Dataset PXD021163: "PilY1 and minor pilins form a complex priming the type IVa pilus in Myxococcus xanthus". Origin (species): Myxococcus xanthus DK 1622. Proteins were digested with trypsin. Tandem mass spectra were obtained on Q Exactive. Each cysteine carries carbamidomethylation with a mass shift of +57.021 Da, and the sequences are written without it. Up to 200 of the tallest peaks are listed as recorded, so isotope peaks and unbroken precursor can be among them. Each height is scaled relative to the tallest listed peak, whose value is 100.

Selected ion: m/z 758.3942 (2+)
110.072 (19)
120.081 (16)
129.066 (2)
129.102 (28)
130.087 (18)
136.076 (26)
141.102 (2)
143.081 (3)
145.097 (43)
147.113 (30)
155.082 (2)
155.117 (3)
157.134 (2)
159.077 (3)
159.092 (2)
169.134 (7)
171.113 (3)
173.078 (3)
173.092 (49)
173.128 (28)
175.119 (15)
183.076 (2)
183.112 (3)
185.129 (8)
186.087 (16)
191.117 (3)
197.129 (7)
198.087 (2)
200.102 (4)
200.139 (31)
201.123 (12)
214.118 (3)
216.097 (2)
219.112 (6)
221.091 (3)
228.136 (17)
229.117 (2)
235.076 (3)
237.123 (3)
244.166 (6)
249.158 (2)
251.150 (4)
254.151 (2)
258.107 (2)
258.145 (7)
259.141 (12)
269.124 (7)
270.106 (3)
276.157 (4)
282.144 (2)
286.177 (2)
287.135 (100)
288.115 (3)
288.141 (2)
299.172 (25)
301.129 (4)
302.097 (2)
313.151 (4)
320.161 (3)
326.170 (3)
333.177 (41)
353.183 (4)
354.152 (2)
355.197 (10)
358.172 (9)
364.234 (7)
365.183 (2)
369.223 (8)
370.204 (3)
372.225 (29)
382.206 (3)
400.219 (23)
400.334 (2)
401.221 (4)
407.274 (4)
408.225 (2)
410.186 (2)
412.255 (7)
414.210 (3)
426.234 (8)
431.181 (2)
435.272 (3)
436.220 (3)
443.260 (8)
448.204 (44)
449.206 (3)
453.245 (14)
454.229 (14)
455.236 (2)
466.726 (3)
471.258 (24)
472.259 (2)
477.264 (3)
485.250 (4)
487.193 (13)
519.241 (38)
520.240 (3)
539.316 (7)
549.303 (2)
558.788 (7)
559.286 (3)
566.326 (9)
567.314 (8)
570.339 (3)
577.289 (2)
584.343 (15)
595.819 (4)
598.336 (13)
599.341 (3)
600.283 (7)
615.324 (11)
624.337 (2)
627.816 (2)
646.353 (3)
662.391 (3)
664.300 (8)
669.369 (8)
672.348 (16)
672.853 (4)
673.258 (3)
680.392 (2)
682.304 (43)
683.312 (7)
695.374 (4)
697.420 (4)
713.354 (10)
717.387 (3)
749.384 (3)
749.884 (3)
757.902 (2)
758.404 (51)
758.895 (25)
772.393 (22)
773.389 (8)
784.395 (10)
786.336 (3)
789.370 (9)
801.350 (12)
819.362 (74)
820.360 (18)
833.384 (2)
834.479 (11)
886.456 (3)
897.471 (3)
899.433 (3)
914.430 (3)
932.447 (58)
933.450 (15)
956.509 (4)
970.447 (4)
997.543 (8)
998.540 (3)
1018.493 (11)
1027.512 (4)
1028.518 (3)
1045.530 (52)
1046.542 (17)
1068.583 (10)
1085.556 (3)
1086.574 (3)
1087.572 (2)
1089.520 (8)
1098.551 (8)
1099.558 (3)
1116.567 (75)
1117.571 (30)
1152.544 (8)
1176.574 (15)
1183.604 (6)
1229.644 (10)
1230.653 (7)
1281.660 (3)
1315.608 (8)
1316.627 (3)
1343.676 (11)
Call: TANIALLHYADGEK
Confidence: secure, 99%
Mods: none
Molecular formula: C67H106N18O22
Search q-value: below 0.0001
Protein match: Large ribosomal subunit protein uL2 (rplB, Q1D772)
Location: 89-102
Protein's organism: Myxococcus xanthus
Neutral mass: 1514.774 Da
Labelled peaks:
287.135,b3
1116.567,y10
819.362,y7
932.447,y8
1045.530,y9
173.092,b2
448.204,y4
145.097,a2
682.304,y6
333.177,y3
519.241,y5
200.139,int. NI-CO
1117.571,y10 isotope
147.113,y1
372.225,a4
129.102,y1-H2O
136.076,Y immonium
299.172,int. ANI
471.258,b5
400.219,b4
110.072,H immonium
820.360,y7 isotope
130.087,y1-NH3
228.136,int. NI
1046.542,y9 isotope
186.087,int. AN
672.348,y12++
933.450,y8 isotope
584.343,b6
454.229,b5-NH3
453.245,b5-H2O
487.193,int. HYAD
801.350,y7-H2O
259.141,a3
615.324,y11++
834.479,b8
1229.644,y11
1068.583,b10
566.326,b6-H2O
567.314,b6-NH3
185.129,int. IA
997.543,b9
1098.551,y10-H2O
443.260,a5
664.300,y6-H2O
558.788,y10++
269.124,b3-H2O
683.312,y6 isotope
412.255,int. NIAL
1230.653,y11 isotope
364.234,int. LLH
258.145,y2-H2O
1183.604,b11
251.150,int. LH
1027.512,y9-H2O
301.129,int. HY
697.420,b7
401.221,b4 isotope
485.250,int. LHYA
672.853,y12++ isotope
276.157,y2
435.272,int. ALLH
520.240,y5 isotope
559.286,y10++ isotope
914.430,y8-H2O
1028.518,y9-H2O isotope
449.206,y4 isotope
998.540,b9 isotope
270.106,b3-NH3
1099.558,y10-H2O isotope
749.884,p-NH3++
749.384,p-H2O++
382.206,b4-H2O
466.726,y8++
431.181,y4-NH3
680.392,b7-NH3
410.186,y7++
455.236,b5-NH3 isotope
302.097,int. DGE
472.259,b5 isotope
288.141,b3 isotope
157.134,int. IA-CO
155.082,b2-H2O
Apparently also in the isolation window: AAAQSAWDAAVTAER (2+), giving b2 143.081, y1 175.119, b3 214.118, y6 646.353, y7 717.387, y9 1018.493